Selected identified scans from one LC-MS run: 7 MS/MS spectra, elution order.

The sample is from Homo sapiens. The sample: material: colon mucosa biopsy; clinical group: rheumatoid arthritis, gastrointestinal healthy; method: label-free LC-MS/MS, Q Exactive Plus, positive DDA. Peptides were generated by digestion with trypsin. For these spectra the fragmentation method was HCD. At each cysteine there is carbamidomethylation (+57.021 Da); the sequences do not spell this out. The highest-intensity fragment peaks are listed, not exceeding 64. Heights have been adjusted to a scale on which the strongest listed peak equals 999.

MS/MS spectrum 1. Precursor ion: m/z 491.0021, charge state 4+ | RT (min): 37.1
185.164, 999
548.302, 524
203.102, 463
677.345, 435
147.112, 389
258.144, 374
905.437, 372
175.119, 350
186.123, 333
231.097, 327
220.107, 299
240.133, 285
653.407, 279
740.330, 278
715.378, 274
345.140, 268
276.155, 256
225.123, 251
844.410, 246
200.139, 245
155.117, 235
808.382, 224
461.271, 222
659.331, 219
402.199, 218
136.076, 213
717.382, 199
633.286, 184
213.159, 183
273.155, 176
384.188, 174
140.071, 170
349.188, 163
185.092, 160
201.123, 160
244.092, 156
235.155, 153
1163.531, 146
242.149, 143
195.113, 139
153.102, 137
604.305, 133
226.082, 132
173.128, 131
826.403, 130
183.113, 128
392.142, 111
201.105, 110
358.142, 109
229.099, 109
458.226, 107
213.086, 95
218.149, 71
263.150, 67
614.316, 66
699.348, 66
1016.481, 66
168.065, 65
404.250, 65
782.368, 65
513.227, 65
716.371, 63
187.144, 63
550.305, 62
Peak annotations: y1 147.112, y2 276.155, y3 404.250, y4 461.271, y5 548.302, y6 677.345, y7 808.382, y8 905.437, y10 1163.531, b2 213.159, y2-H2O 258.144, y6-H2O 659.331, a2 185.164, internal-SGK 273.155, internal-TEN 345.140, internal-EPM 358.142, internal-ESGK 402.199, internal-TENL 458.226
First choice: LVTENLKEEPMESGKEK
Match confidence: 0.99
Could also be: none in contention
Intensity explained: 40%
Protein: Anoctamin-10 (ANO10, Q9NW15)
Order taken from the database: L1-V2, T3-K7

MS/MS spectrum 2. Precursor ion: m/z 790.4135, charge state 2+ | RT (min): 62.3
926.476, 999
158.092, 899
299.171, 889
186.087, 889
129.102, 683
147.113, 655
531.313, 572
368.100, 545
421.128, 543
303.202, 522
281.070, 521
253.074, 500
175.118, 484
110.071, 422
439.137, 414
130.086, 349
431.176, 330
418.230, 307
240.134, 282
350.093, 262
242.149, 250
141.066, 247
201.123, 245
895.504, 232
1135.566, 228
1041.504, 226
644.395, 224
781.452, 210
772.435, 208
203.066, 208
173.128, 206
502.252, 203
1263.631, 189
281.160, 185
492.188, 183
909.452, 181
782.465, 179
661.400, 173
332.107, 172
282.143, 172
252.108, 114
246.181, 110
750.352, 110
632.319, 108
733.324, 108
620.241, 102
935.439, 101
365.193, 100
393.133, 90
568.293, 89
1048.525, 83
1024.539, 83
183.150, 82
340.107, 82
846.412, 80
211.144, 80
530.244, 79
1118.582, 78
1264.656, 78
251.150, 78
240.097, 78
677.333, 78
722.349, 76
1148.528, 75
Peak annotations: y1 147.113, y2 246.181, y3 303.202, y4 418.230, y5 531.313, y6 644.395, y7 781.452, y8 895.504, y9 1024.539, b2 186.087, b3 299.171, b8 935.439, b9 1048.525, y1-H2O 129.102, y1-NH3 130.086, y10-NH3 1135.566, y10-NH3++ 568.293, y11-NH3 1263.631, y11-NH3++ 632.319, b3-H2O 281.160, b3-NH3 282.143, a2 158.092, internal-LQ 242.149, internal-HI 251.150, internal-NH 252.108, internal-NHI 365.193, H immonium 110.071
First choice: NALQQENHIIDGVK picked at isotope +1
Match confidence: 0.90
Could also be: none in contention
Intensity explained: 50%
Protein: SRA stem-loop-interacting RNA-binding protein, mitochondrial (SLIRP, Q9GZT3)
Order taken from the database: N1-A2

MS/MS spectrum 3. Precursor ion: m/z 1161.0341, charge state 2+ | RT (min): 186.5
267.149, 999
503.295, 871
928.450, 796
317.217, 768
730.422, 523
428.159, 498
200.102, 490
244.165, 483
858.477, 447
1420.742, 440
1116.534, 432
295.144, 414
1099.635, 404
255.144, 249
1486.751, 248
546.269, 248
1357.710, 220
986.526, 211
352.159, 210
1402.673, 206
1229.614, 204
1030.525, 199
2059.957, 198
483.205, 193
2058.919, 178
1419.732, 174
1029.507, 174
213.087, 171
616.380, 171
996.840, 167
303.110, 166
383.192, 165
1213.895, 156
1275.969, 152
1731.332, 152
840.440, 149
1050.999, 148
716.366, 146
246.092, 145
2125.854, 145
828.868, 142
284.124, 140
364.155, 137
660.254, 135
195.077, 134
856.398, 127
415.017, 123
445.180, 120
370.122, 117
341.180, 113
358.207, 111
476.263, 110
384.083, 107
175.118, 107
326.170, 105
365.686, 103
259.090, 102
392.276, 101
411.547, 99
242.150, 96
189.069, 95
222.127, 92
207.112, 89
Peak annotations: y3 317.217, y4 503.295, y5 616.380, y6 730.422, y7 858.477, y11 1357.710, y12 1486.751, b3 200.102, b5 445.180, b5-NH3 428.159, internal-GMN 303.110
First choice: AAGMNMEEEEELQQNLWGLK picked at isotope +1
Match confidence: 0.90
Could also be: none in contention
Intensity explained: 30%
Protein: Translation initiation factor eIF2B subunit epsilon (EIF2B5, Q13144)
Order taken from the database: A1-G3, M4-N5, M6-E8, E10-Q13, G18-K20

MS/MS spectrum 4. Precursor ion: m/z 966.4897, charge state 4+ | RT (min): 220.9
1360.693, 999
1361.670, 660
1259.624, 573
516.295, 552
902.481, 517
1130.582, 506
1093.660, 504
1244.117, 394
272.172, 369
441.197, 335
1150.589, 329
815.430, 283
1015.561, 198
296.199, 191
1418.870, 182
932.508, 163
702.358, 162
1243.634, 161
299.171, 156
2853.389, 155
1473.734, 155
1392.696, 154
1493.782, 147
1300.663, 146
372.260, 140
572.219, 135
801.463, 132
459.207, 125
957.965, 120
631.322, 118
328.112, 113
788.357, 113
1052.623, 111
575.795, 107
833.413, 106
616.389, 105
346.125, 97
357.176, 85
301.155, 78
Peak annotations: y2 272.172, y4 516.295, y5 631.322, y6 702.358, y7 815.430, y8 902.481, y9 1015.561, y10 1130.582, y11 1259.624, y12 1360.693, y13 1473.734, b17-NH3++ 957.965, internal-TDE-H2O 328.112, internal-TDE 346.125, internal-IEES 459.207
First choice: DVDFEGTDEPIFGKKPRIEESITEDLSLADLMPR
Match confidence: 0.90
Could also be: none in contention
Intensity explained: 51%
Protein: Exosome RNA helicase MTR4 (MTREX, P42285)
Order taken from the database: D1-S21, L31-M32, P33-R34

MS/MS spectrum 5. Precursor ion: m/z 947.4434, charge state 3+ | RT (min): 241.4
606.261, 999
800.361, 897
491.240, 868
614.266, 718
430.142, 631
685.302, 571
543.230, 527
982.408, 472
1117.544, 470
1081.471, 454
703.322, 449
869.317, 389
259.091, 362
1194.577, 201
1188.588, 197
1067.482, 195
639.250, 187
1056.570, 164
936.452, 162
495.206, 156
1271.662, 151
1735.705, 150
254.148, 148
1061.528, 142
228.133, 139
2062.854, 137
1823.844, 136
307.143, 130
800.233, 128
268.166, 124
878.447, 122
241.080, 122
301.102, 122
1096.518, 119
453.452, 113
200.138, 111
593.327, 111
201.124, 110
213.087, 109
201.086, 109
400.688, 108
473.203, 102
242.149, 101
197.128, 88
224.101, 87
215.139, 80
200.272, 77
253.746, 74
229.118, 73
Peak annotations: y4 491.240, y5 606.261, y6 703.322, y7 800.361, y7++ 400.688, y10 1117.544, y11 1188.588, b8 936.452, b9 1067.482, internal-LAG 242.149
First choice: STDFDRTLMSAEANLAGLFPPN[Deamidated]GMQR
Match confidence: 0.90
Could also be: none in contention
Intensity explained: 36%
Protein: Lysosomal acid phosphatase (ACP2, P11117)
Order taken from the database: S1-L8, S10-L15, G17-F19, G23-R26

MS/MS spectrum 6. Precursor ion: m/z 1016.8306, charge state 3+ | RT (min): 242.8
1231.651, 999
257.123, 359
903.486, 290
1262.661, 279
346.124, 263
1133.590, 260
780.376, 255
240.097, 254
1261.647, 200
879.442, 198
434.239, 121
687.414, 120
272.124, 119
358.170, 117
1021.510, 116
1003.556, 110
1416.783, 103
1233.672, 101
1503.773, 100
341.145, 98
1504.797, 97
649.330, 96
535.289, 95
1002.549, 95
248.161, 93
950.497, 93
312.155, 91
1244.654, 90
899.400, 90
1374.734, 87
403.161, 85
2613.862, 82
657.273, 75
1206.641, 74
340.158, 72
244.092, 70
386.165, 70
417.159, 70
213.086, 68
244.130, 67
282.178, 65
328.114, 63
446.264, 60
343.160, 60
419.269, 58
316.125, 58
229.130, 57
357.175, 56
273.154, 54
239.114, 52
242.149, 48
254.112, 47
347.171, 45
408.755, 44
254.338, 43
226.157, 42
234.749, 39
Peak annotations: y2 248.161, y3 434.239, y4 535.289, y5 649.330, y6 780.376, y7 879.442, y9 1021.510, y11 1231.651, y13 1416.783, y14 1503.773, b3 257.123, b4 358.170, b3-H2O 239.114, b3-NH3 240.097, b4-H2O 340.158, b4-NH3 341.145, a3 229.130, internal-KP 226.157, internal-AAV 242.149, internal-EN 244.092, internal-AAT 244.130, internal-SGK 273.154, internal-TED-H2O 328.114, internal-TED 346.124, internal-LEN 357.175, internal-WES 403.161, internal-ATED 417.159
First choice: NAATEDLWESLENASGKPIAAVMNTWTK picked at isotope +1
Match confidence: 0.85
Could also be: none in contention
Intensity explained: 57%
Protein: Puromycin-sensitive aminopeptidase (NPEPPS, P55786)
Order taken from the database: N1-A3, E5-A14, G16-K17, P18-I19, T27-K28

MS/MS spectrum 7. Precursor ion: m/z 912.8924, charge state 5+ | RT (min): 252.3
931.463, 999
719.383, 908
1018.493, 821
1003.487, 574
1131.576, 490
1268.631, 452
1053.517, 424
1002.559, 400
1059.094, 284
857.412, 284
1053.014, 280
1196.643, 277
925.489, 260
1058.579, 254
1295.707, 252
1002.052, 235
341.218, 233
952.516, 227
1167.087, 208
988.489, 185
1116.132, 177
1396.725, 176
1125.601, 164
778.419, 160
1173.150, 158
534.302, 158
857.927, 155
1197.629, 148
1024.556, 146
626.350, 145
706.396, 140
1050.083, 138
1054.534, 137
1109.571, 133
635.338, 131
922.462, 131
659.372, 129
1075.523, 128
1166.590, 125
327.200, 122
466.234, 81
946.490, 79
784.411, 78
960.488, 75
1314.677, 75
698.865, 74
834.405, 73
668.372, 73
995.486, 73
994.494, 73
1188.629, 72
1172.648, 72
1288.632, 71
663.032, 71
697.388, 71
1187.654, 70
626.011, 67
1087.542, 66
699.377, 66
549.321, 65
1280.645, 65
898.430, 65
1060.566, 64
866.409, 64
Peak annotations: y4 534.302, y6 719.383, y7 834.405, y8 931.463, y8++ 466.234, y9 1018.493, y10 1131.576, y11 1268.631, y12 1396.725, y12++ 698.865, y17++ 1003.487, y18++ 1053.014, y19++ 1109.571, y20++ 1166.590, b8 946.490, b10 1187.654, b16++ 952.516, b16+++ 635.338, b17++ 1002.052, b17+++ 668.372, b18++ 1058.579, y17-H2O++ 994.494, b12-NH3++ 706.396, b18-NH3++ 1050.083, internal-NLV 327.200, internal-LLN 341.218, b17++ 13C 1002.559, y18++ 13C 1053.517, y20++ 13C 1167.087
First choice: KVFAENKEIQKLAEQFVLLNLVYETTDKHLSPDGQYVPR
Match confidence: 0.90
Could also be: none in contention
Intensity explained: 64%
Protein: Anterior gradient protein 2 homolog (AGR2, O95994)
Order taken from the database: K1-E8, I9-Q10, K11-F16, Y23-D27, G34-Q35, Y36-R39